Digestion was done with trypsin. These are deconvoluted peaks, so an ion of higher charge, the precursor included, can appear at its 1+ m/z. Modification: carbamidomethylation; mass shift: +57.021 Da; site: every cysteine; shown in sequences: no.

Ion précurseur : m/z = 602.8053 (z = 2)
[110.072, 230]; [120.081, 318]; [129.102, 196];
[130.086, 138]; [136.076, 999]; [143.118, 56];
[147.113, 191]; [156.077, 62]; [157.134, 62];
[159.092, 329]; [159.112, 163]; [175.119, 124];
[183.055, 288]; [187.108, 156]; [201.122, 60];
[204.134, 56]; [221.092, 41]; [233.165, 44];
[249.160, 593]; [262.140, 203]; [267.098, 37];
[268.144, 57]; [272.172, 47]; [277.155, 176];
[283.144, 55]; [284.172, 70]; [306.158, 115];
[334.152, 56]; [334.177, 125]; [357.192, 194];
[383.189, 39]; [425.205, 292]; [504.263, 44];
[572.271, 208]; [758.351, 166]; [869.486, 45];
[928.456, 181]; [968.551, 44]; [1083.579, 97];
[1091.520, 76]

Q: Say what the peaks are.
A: 147.11 y1 +K | 262.14 y2 +D | 425.21 y3 +Y | 572.27 y4 +F | 758.35 y5 +W | 928.46 y7 +GI | 1091.52 y8 +Y | 277.16 b2 +IY | 334.18 b3 +G | 129.10 y1-H2O | 130.09 y1-NH3 | 249.16 a2 | 221.09 YG internal | 306.16 WF-CO internal | 334.15 WF internal | 357.19 GIW internal | 504.26 GIWF internal | 120.08 imm F | 136.08 imm Y | 159.09 imm W

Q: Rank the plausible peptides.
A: IYGIWFYDK, confident

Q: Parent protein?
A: mRNA-decapping enzyme 1A isoform X1 (LOC118269459, A0A9R0D502, Spodoptera frugiperda), residues 99 to 107 (shared; other genes: 1).

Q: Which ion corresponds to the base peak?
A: The ion at m/z 136.076 is imm Y, corresponding to the immonium ion of tyrosine.